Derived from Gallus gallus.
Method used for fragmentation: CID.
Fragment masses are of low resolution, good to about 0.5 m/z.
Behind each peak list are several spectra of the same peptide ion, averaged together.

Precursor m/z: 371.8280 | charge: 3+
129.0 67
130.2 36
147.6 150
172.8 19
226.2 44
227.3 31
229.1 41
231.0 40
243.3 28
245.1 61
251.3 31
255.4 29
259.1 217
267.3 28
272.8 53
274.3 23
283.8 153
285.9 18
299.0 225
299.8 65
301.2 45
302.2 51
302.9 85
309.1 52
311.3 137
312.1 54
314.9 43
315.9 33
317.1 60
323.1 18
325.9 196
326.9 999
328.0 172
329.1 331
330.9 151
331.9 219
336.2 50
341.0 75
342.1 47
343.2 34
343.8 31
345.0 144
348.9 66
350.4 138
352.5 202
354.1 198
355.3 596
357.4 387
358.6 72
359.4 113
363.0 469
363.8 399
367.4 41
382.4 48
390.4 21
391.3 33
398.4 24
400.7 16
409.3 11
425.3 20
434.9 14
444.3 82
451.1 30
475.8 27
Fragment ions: 226.2 -> b2, 331.9 -> y6++, 355.3 -> b3
ID: Q(-17.03)NEPDSPSEK
Conf.: 90%
Could also be: none in contention
Modified residues: cyclisation to pyroglutamate on Q1; Elemental formula: C45H68N12O21; Calculated monoisotopic mass: 1112.4622 Da; Intensity explained: 12%